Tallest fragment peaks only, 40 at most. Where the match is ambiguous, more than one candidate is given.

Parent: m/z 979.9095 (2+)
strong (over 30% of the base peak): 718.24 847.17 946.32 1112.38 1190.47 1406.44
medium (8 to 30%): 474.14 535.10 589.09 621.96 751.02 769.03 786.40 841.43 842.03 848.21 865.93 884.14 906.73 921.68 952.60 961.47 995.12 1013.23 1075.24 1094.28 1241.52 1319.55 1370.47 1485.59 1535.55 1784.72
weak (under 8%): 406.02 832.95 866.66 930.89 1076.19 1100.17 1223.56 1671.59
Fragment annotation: y7+ (847.17), y6+ (718.24), y8+ (946.32), y10+ (1190.47), y12+ (1406.44), b9+ (1112.38), y5+ (589.09), b9-H2O+ (1094.28), y14++ (842.03), b10+ (1241.52), y11+ (1319.55), y9+ (1075.24), y4+ (474.14), b8-H2O+ (995.12), b8+ (1013.23), b11+ (1370.47), b15+ (1784.72), b12+ (1485.59), b7+ (884.14), y7+ isotope (848.21), b6+ (769.03), y13+ (1535.55), b6-H2O+ (751.02), b4-H2O+ (535.10), b5-H2O+ (621.96), b10-H2O+ (1223.56), b3-H2O+ (406.02), y9+ isotope (1076.19), b14+ (1671.59), y14-H2O++ (832.95)
Top hit: EFFESEDEVEEDGEIR (confidence 0.99)
Modified residues: none
Molecular formula: C83H119N19O36
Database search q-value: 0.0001
Observed mass: 1957.804 Da

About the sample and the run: Proteolytic enzyme: trypsin. The mass spectrometer used was Orbitrap Fusion Lumos, with CID as the fragmentation method. Low-resolution MS/MS; allow 0.5 m/z on fragment masses.